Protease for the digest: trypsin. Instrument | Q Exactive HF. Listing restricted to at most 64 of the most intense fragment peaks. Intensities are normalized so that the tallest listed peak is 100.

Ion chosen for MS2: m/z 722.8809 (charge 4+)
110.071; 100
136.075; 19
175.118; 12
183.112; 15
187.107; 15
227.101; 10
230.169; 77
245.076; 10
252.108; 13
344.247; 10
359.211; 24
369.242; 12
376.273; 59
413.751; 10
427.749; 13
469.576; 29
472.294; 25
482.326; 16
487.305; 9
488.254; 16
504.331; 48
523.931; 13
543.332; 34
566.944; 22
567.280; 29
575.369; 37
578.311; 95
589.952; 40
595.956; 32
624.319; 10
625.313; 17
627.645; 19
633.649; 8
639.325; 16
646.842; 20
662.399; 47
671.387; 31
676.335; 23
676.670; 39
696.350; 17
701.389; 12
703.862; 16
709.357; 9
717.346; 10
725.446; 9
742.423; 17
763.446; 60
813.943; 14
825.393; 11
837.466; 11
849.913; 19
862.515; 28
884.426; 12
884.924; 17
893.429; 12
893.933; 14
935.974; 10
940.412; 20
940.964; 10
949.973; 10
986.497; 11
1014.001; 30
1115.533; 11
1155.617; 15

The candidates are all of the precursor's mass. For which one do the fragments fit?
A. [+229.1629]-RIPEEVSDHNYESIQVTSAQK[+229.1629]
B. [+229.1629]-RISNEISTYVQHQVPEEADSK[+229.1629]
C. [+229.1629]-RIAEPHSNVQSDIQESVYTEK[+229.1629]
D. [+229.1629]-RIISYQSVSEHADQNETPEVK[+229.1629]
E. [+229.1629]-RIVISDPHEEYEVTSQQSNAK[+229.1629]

A

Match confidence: very high
Fragment assignments: 110.071: H immonium, 136.075: Y immonium, 187.107: int. VS, 227.101: int. PE, 230.169: tag ion, 252.108: int. HN, 376.273: y1+, 427.749: b5++, 469.576: b10+++, 482.326: b2-NH3+, 487.305: y2-NH3+, 504.331: y2+, 523.931: b11+++, 543.332: y8-H2O++, 566.944: b12+++, 567.280: b12+++ isotope, 575.369: y3+, 578.311: b8++, 595.956: b13+++, 633.649: b14+++, 646.842: b9++, 662.399: y4+, 676.335: b15+++, 676.670: b15+++ isotope, 703.862: b10++, 709.357: b16+++, 725.446: b4+, 763.446: y5+, 837.466: b5-NH3+, 849.913: b12++, 862.515: y6+, 884.426: b13-H2O++, 884.924: b13-NH3++, 893.429: b13++, 893.933: b13++ isotope, 940.964: b14-H2O++, 949.973: b14++, 1014.001: b15++, 1155.617: b8+